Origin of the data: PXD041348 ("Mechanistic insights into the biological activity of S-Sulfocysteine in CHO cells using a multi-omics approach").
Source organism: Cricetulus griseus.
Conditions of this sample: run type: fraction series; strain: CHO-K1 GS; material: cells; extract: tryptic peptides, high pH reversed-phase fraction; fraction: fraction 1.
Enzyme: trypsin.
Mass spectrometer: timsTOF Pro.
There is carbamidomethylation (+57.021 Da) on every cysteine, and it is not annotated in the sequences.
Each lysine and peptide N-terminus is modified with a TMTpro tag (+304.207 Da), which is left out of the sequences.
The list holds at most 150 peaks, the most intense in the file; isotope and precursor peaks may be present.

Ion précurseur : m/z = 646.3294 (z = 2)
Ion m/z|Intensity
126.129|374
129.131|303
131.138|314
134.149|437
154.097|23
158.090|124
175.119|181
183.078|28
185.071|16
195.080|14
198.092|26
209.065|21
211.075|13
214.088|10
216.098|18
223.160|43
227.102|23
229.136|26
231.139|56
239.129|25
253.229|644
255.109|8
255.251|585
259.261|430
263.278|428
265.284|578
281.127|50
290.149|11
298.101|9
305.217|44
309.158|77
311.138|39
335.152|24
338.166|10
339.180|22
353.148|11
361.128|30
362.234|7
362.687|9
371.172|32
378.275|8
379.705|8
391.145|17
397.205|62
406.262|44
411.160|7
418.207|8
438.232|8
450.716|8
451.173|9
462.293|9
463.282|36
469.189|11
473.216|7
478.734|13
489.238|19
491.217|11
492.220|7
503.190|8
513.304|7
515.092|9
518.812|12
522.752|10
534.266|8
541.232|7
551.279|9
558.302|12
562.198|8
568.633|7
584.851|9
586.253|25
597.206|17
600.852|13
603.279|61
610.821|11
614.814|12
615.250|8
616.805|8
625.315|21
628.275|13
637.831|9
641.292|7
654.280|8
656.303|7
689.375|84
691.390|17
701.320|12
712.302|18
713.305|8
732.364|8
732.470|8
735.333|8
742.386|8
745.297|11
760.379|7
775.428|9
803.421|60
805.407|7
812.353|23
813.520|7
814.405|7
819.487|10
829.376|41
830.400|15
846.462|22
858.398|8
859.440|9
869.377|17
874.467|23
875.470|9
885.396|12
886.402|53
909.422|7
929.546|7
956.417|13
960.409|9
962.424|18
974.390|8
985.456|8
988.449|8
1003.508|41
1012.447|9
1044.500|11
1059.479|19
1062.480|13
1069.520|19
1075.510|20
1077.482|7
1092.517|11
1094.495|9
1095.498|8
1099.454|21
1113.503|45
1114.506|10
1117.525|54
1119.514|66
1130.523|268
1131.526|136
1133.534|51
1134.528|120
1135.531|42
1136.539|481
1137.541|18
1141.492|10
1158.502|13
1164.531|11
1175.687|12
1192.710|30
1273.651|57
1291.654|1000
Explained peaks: 1291.65 [parent] | 134.15 [reporter ion] | 126.13 [reporter ion] | 131.14 [reporter ion] | 129.13 [reporter ion] | 175.12 [y1] | 158.09 [y1-NH3] | 689.38 [b4] | 603.28 [y5] | 803.42 [b5] | 1117.53 [b8] | 886.40 [y8] | 406.26 [b1] | 829.38 [y7] | 463.28 [b2] | 586.25 [y5-NH3] | 874.47 [b6] | 812.35 [y7-NH3] | 846.46 [a6] | 489.24 [y4] | 869.38 [y8-NH3] | 290.15 [y2] | 775.43 [a5] | 875.47 [b6 isotope] | 418.21 [y3]
Interpretation: TGPENAQDR (good, 90%)
Modifications: only the fixed ones; Formula: C46[13C]7H87N15[15N]2O20; Mass error: -3.6 ppm; Matched intensity: 37%; Cleavages seen: 7 of 8; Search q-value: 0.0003; Observed mass: 1290.644 Da; Order taken from the database: P3-E4